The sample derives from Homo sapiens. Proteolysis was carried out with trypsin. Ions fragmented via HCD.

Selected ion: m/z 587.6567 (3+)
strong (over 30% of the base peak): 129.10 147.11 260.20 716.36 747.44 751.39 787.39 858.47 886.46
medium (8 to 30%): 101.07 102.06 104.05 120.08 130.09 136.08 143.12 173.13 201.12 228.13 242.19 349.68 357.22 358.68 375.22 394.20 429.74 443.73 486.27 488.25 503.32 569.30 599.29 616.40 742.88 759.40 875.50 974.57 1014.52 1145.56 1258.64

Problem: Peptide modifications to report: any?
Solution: The answer is no.

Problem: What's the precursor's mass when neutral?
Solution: Neutral mass: 1759.948 Da; formula: (m/z − 1.00728) × 3.

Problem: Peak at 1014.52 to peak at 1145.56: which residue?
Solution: Here the gap is 131.04, a match for methionine (M) with its residue mass of 131.04.

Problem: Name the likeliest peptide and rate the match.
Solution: RTVETEAVQMLKDIK
Confidence: very strong

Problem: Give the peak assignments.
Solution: 101.07: Imm-Q, 102.06: Imm-E, 104.05: Imm-M, 129.10: y1-18, 130.09: y1-17, 147.11: y1, 173.13: TV-28 internal, 201.12: TV internal, 228.13: VQ internal, 242.19: y2-18, 260.20: y2, 349.68: b6-18^2, 357.22: y3-18, 358.68: b6^2, 375.22: y3, 394.20: b7^2, 429.74: y7-17^2, 443.73: b8^2, 486.27: b4, 503.32: y4, 569.30: b5-18, 616.40: y5, 716.36: b6, 747.44: y6, 751.39: b13^2, 759.40: a7, 787.39: b7, 858.47: y7-17, 875.50: y7, 886.46: b8, 974.57: y8, 1014.52: b9, 1145.56: b10, 1258.64: b11

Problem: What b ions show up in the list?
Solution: b4, b6, b7, b8, b9, b10, b11 and b13.

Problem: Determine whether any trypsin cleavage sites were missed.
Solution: The enzyme failed to cut after R1 and K12, giving a count of 2.

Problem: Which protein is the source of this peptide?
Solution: Serine/threonine-protein phosphatase 2A 56 kDa regulatory subunit delta isoform (PPP2R5D, Q14738), residues 549 to 563.

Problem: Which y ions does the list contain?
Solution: y1, y2, y3, y4, y5, y6, y7 and y8.